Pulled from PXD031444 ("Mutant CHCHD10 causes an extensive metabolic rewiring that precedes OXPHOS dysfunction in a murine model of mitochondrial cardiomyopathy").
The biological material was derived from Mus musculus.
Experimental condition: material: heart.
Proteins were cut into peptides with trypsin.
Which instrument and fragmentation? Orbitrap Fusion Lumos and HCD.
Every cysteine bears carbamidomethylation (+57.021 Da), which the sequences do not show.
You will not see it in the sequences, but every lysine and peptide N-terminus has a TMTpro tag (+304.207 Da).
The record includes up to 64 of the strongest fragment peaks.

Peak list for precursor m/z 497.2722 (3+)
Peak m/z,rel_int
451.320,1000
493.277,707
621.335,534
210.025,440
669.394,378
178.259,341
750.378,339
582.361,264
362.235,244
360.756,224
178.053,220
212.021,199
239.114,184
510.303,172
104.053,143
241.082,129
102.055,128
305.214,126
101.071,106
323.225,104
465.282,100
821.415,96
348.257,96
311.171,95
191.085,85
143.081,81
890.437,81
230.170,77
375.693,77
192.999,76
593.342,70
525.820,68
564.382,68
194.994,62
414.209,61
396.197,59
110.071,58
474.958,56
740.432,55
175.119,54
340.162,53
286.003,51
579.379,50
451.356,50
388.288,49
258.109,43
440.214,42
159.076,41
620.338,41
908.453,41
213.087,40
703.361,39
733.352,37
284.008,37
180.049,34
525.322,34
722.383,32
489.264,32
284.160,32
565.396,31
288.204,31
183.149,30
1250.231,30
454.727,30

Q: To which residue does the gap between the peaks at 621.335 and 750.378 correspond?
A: Gap 129.043: glutamate (E), residue mass 129.043.

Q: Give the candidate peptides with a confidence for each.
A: GMQEASMK (confidence 99%)

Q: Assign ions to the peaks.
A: 451.32 y1, 582.36 y2, 669.39 y3, 740.43 y4, 362.24 b1, 493.28 b2, 621.34 b3, 750.38 b4, 821.42 b5, 908.45 b6, 733.35 b4-NH3, 890.44 b6-H2O, 465.28 a2, 593.34 a3, 722.38 a4, 159.08 internal-AS, 258.11 internal-QE, 101.07 Imm-Q, 102.06 Imm-E, 104.05 Imm-M, 305.21 cleaved tag

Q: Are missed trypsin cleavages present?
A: No, none.

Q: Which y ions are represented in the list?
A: y1, y2, y3 and y4.

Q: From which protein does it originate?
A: Amphiphysin (Amph, Q7TQF7), residues 69 to 76 (shared; other genes: 1).

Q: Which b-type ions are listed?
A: b1, b2, b3, b4, b5 and b6.